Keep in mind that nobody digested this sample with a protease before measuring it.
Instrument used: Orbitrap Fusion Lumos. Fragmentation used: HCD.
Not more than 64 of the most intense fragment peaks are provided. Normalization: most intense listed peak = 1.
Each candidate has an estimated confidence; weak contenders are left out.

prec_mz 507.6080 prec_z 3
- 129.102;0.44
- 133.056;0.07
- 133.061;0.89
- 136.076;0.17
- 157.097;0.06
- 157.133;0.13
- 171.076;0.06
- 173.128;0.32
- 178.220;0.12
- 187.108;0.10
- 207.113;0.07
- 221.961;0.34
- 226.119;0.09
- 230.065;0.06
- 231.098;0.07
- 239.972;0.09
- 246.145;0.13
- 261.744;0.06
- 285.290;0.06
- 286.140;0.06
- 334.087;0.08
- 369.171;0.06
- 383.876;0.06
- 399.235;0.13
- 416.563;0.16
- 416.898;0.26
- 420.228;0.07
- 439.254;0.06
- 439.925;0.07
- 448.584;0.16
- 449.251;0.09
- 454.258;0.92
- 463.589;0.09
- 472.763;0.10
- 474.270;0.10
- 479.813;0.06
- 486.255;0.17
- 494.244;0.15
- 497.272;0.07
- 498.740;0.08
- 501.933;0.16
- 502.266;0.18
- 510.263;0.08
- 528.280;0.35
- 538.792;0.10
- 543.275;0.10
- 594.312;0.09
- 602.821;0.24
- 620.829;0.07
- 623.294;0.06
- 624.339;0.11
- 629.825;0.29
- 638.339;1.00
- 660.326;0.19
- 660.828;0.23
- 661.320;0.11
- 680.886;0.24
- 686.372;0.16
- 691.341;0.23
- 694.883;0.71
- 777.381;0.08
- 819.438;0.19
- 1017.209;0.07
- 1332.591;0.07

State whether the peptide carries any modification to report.
No modification to report.

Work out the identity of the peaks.
mz,ion
133.061,y1
246.145,y2
497.272,y8 2+
399.235,b3
528.280,b4
691.341,b5
819.438,b6
474.270,b7 2+
538.792,b8 2+
602.821,b9 2+
638.339,b10 2+
694.883,b11 2+
510.263,b4-H2O
594.312,b9-NH3 2+
629.825,b10-NH3 2+
686.372,b11-NH3 2+
501.933,p-NH3 3+
136.076,imm. Y
502.266,p-NH3 3+ isotope

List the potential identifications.
RLEEYKKEQAIN
Chance of being right: 99%
Alternative assignments: none

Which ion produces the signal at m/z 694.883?
The peak at m/z 694.883 comes from b11 2+, that is, the first 11 residues (RLEEYKKEQAI), charge 2+.

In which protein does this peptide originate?
Small integral membrane protein 20 (SMIM20, Q8N5G0), residues 32 to 43.

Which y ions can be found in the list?
y1, y2 and y8.